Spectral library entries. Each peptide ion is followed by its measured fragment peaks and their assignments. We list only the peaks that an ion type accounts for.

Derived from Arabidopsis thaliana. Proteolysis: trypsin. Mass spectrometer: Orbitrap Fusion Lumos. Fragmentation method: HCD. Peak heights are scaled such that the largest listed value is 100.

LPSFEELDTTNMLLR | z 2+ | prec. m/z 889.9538
175.118 ... 39 y1
183.148 ... 34 a2
211.143 ... 27 b2
280.165 ... 13 b3-18
288.202 ... 16 y2
298.176 ... 17 b3
314.149 ... 19 internal PSF-18
332.160 ... 23 internal PSF
346.139 ... 31 internal SFE-18
364.150 ... 17 internal SFE
590.246 ... 27 internal PSFEE
646.368 ... 16 y5
703.330 ... 17 b6
747.414 ... 20 y6
833.411 ... 31 y14^2
848.465 ... 73 y7
963.492 ... 100 y8
1076.574 ... 70 y9
1205.617 ... 75 y10
1316.644 ... 14 y11-18
1334.658 ... 70 y11
1481.725 ... 42 y12
1568.757 ... 76 y13
Confidence: firm

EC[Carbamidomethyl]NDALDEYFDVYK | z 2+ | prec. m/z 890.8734
147.113 ... 26 y1
229.119 ... 6 internal LD
230.077 ... 17 internal ND
262.086 ... 10 a2
263.103 ... 6 internal FD
272.070 ... 49 b2-18
275.081 ... 6 internal C[Carbamidomethyl]N
290.081 ... 29 b2
292.166 ... 7 y2-18
301.115 ... 20 internal NDA
310.176 ... 56 y2
358.160 ... 7 internal LDE
362.171 ... 10 internal FDV
386.114 ... 27 b3-18
390.110 ... 14 internal C[Carbamidomethyl]ND
408.141 ... 18 internal DEY
409.245 ... 28 y3
426.167 ... 25 internal YFD
461.149 ... 6 internal C[Carbamidomethyl]NDA
501.141 ... 100 b4-18
524.273 ... 38 y4
572.178 ... 23 b5-18
590.190 ... 6 b5
671.341 ... 30 y5
834.405 ... 31 y6
945.437 ... 9 y7-18
963.448 ... 30 y7
1078.475 ... 78 y8
1191.558 ... 48 y9
1262.594 ... 28 y10
1377.624 ... 13 y11
1491.660 ... 18 y12
Confidence: firm

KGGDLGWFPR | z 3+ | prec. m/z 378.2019
112.087 ... 3 Imm-R-17
120.081 ... 63 Imm-F
136.590 ... 5 y2^2
158.093 ... 6 y1-17
159.092 ... 100 Imm-W
175.119 ... 58 y1
186.124 ... 3 b2
210.124 ... 5 y3^2
216.113 ... 10 internal GW-28
230.077 ... 4 internal GGD
243.146 ... 6 b3
244.109 ... 14 internal GW
254.161 ... 3 y2-18
255.146 ... 27 y2-17
272.172 ... 98 y2
294.651 ... 12 y4-17^2
340.162 ... 12 b4-18
341.149 ... 6 b4-17
343.162 ... 4 internal GGDL
358.172 ... 54 b4
401.231 ... 3 y3-18
402.215 ... 8 y3-17
419.241 ... 95 y3
443.262 ... 7 a5
453.247 ... 3 b5-18
471.257 ... 15 b5
500.283 ... 7 a6
510.268 ... 10 b6-18
528.278 ... 26 b6
605.320 ... 32 y4
662.341 ... 14 y5
686.361 ... 6 a7
714.358 ... 10 b7
Confidence: firm